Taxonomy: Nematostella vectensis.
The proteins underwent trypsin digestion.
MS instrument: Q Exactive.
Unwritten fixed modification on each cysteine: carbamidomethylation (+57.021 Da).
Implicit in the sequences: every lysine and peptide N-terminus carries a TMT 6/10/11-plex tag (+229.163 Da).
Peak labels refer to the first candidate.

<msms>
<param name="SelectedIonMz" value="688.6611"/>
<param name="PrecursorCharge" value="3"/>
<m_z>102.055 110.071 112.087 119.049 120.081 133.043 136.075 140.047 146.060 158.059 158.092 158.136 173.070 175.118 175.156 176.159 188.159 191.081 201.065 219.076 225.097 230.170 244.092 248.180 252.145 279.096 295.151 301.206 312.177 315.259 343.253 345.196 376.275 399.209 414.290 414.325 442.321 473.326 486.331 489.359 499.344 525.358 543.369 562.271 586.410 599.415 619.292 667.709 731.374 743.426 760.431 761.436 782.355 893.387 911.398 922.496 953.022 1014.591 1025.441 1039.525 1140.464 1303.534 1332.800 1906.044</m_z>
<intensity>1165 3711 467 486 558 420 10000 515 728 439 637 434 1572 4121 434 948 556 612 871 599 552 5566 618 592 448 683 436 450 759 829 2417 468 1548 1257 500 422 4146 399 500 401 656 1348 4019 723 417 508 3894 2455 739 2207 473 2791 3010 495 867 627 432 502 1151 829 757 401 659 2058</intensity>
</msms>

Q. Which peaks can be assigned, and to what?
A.
y(1) +R 175.118
y(2) +H 312.177
y(3) +S 399.209
y(4) +Y 562.271
y(5) +G 619.292
y(6) +Y 782.355
y(7) +E 911.398
y(8) +N 1025.441
y(9) +D 1140.464
y(10) +Y 1303.534
b(1) +L 343.253
b(2) +V 442.321
b(3) +T 543.369
b(4) +W[Dioxidation] 761.436
b(6) +YD 1039.525
y(1)-NH3 158.092
y(2)-NH3 295.151
y(7)-H2O 893.387
b(3)-H2O 525.358
b(4)-H2O 743.426
a(1) 315.259
a(2) 414.325
internal SH 225.097
internal NE 244.092
internal YD 279.096
E immonium 102.055
H immonium 110.071
R-NH3 immonium 112.087
Y immonium 136.075
tag ion 230.170

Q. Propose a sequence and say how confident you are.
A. LVTW[Dioxidation]YDNEYGYSHR, strong, 90%

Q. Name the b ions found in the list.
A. b1, b2, b3, b4 and b6.

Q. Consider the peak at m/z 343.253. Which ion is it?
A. Assignment for m/z 343.253: b(1), i.e. the first residue (L), charge 1+.

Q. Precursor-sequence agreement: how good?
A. The error is +1.3 ppm relative to the theoretical m/z of 688.6602.

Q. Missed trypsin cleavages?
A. No, none.